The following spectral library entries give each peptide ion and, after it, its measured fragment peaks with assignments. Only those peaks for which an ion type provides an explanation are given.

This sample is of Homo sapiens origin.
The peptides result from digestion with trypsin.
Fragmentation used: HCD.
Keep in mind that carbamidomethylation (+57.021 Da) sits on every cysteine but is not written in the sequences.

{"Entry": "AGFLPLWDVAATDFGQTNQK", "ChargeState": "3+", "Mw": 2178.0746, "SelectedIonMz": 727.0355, "ions": [[1180.559, 10, "y11"], [1163.544, 4, "y11-NH3"], [1162.561, 5, "y11-H2O"], [1109.520, 12, "y10"], [1091.516, 5, "y10-H2O"], [1070.577, 5, "b10"], [1038.482, 18, "y9"], [999.532, 6, "b9"], [937.431, 19, "y8"], [900.456, 7, "b8"], [896.435, 7, "y16++ M+1"], [895.938, 5, "y16++"], [887.436, 12, "y16-NH3++"], [886.934, 6, "y16-H2O++"], [822.407, 22, "y7"], [682.358, 10, "int. PLWDVA"], [675.341, 37, "y6"], [618.319, 6, "y5"], [611.317, 13, "int. PLWDV"], [601.287, 5, "y5-NH3"], [599.356, 5, "b6"], [512.250, 25, "int. PLWD"], [490.261, 13, "y4"], [486.269, 5, "b5"], [397.221, 7, "int. PLW"], [389.216, 20, "b4"], [361.222, 20, "a4"], [276.134, 56, "b3"], [275.170, 4, "y2"], [258.143, 4, "y2-NH3"], [217.082, 6, "int. TD"], [211.145, 14, "int. LP"], [183.149, 13, "int. LP-CO"], [171.113, 5, "int. VA"], [159.091, 6, "imm(W)"], [147.113, 9, "y1"], [143.118, 7, "int. VA-CO"], [129.102, 7, "y1-H2O"], [129.066, 4, "b2"], [120.081, 100, "imm(F)"], [101.071, 6, "a2"]]}
Certainty: firm

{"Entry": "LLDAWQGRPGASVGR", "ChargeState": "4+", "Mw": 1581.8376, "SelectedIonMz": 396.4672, "ions": [[678.838, 5, "y13++"], [643.353, 38, "y7"], [625.342, 4, "y7-H2O"], [621.332, 6, "y12++"], [599.317, 4, "b5"], [585.811, 8, "y11++"], [576.804, 3, "y11-H2O++"], [571.325, 3, "a5"], [546.301, 8, "y6"], [492.771, 70, "y10++"], [489.278, 4, "y5"], [486.235, 4, "int. LDAW"], [484.258, 67, "y10-NH3++"], [483.766, 12, "y10-H2O++"], [428.741, 100, "y9++"], [419.736, 6, "y9-H2O++"], [418.240, 14, "y4"], [413.238, 7, "b4"], [373.151, 7, "int. DAW"], [342.203, 24, "b3"], [331.209, 12, "y3"], [322.180, 11, "y7++"], [300.156, 13, "int. LDA"], [286.167, 8, "y9+++"], [258.124, 5, "int. AW"], [232.141, 24, "y2"], [230.129, 5, "int. AW-CO"], [229.118, 15, "int. LD"], [227.175, 15, "b2"], [215.114, 7, "y2-NH3"], [214.130, 8, "y2-H2O"], [201.124, 5, "int. LD-CO"], [199.181, 37, "a2"], [187.071, 7, "int. DA"], [175.119, 14, "y1"], [159.092, 55, "imm(W)"], [159.077, 10, "int. AS"], [158.093, 8, "y1-NH3"], [155.082, 3, "int. PG"], [112.087, 4, "imm(R-NH3)"]]}
Certainty: firm

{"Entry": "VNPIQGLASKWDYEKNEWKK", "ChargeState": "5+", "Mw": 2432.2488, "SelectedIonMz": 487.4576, "ions": [[713.344, 6, "y10++"], [704.377, 9, "y5"], [562.790, 4, "y8++"], [461.288, 4, "y3"], [424.254, 5, "b4"], [339.203, 5, "int. PIQ"], [311.171, 6, "b3"], [275.208, 4, "y2"], [242.150, 6, "int. GLA"], [214.118, 28, "b2"], [197.092, 8, "b2-NH3"], [159.092, 24, "imm(W)"], [147.113, 15, "y1"], [136.076, 17, "imm(Y)"], [130.086, 17, "y1-NH3"], [129.102, 100, "y1-H2O"], [101.072, 14, "imm(Q)"]]}
Certainty: firm

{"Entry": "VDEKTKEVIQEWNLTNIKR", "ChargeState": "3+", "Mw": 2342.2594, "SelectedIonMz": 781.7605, "ions": [[1414.779, 8, "y11"], [1301.696, 21, "y10"], [1284.661, 12, "y10-NH3"], [1173.639, 39, "y9"], [1156.622, 13, "y9-NH3"], [1044.597, 61, "y8"], [1042.584, 11, "b9"], [1027.571, 13, "y8-NH3"], [929.494, 19, "b8"], [858.516, 100, "y7"], [841.494, 23, "y7-NH3"], [830.424, 17, "b7"], [812.414, 14, "b7-H2O"], [744.473, 66, "y6"], [631.389, 85, "y5"], [614.367, 12, "y5-NH3"], [573.289, 10, "b5"], [530.342, 26, "y4"], [513.316, 9, "y4-NH3"], [416.299, 10, "y3"], [359.193, 9, "int. EKT"], [344.146, 10, "b3"], [303.215, 15, "y2"], [301.129, 11, "int. WN"], [286.188, 10, "y2-NH3"], [258.145, 10, "int. EK"], [258.109, 13, "int. QE"], [245.076, 9, "int. DE"], [242.150, 15, "int. IQ"], [240.134, 33, "int. EK-H2O"], [240.098, 7, "int. QE-H2O"], [230.149, 11, "int. KT"], [230.113, 7, "int. QE-CO"], [228.134, 8, "int. NL"], [216.097, 9, "int. TN"], [215.103, 36, "b2"], [200.139, 13, "y3-NH3++"], [187.108, 22, "a2"], [175.119, 73, "y1"], [159.092, 75, "imm(W)"], [102.056, 13, "imm(E)"], [101.072, 16, "imm(Q)"]]}
Certainty: firm